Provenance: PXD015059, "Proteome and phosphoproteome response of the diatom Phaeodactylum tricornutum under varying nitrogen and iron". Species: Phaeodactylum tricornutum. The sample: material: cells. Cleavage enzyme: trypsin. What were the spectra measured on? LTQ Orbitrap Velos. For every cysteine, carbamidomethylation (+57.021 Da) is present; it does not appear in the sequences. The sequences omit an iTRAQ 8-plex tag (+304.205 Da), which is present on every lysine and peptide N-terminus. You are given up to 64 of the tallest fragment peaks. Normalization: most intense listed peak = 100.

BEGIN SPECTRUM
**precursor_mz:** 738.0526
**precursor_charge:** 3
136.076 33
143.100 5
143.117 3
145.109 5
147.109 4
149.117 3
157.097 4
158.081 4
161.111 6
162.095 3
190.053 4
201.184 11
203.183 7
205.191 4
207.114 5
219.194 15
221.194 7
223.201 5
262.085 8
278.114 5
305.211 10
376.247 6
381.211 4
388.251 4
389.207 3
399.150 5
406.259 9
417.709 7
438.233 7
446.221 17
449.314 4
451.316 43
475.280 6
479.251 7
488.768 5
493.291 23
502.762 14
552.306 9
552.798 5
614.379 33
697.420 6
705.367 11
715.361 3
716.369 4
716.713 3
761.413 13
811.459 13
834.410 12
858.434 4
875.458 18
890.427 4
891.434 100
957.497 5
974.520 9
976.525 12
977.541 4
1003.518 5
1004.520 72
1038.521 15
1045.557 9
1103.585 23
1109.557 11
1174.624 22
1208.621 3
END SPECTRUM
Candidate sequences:
1. TSPDEGIVAYNM[+15.9949]YK [very strong]
Mods: oxidation on M12 | Elemental formula: C84[13C]14H154N22[15N]2O31S | Mass error: +0.8 ppm | Bonds covered: 12 of 13 | From protein: Uncharacterized protein (PHATRDRAFT_48533, B7G7K9) | Position in protein: 168-181 | Order not shown by the fragments: P3-D4
Ions assigned: 891.43 b6; 1004.52 b7; 451.32 y1; 136.08 immonium Y; 614.38 y2; 493.29 b2; 1103.59 b8; 1174.62 b9; 875.46 y4; 1038.52 y5; 761.41 y3; 811.46 y4-CH4SO; 976.53 a7; 834.41 b5; 1109.56 y6; 705.37 b4; 305.21 whole tag; 974.52 y5-CH4SO; 1045.56 y6-CH4SO; 406.26 b1; 262.09 internal NM[+15.9949]; 438.23 y4 2+; 697.42 y3-CH4SO; 475.28 b2-H2O; 278.11 internal YN; 399.15 internal PDEG; 858.43 y4-NH3; 381.21 y3 2+; 1208.62 y7; 716.71 precursor-CH4SO 3+